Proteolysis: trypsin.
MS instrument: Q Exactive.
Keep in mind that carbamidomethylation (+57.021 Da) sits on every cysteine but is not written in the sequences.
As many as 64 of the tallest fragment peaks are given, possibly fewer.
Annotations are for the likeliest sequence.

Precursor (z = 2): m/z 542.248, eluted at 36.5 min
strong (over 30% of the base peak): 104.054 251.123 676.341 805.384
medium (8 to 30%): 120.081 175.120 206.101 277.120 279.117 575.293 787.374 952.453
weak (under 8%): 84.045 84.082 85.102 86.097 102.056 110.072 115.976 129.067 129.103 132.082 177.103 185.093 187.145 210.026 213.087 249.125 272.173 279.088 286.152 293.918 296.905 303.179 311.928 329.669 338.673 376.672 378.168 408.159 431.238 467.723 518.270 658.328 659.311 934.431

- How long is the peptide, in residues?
  Residues: 9.

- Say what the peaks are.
  175.120 y1, 303.179 y2, 431.238 y3, 518.270 y4, 575.293 y5, 676.341 y6, 338.673 y6^2, 805.384 y7, 952.453 y8, 279.117 b2, 408.159 b3, 286.152 y2-NH3, 658.328 y6-H2O, 659.311 y6-NH3, 329.669 y6-H2O^2, 787.374 y7-H2O, 467.723 y8-H2O^2, 251.123 a2, 249.125 int(FE-CO), 277.120 int(FE), 378.168 int(FET), 84.045 immonium E-H2O, 102.056 immonium E, 104.054 immonium M, 120.081 immonium F

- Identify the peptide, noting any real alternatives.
    MFETGSQQR 99%

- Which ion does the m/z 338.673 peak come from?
  The peak at m/z 338.673 comes from y6^2, that is, the last 6 residues (TGSQQR), charge 2+.

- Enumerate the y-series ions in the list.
  y1, y2, y3, y4, y5, y6, y7 and y8.

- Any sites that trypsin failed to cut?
  None were missed.

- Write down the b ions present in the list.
  b2 and b3.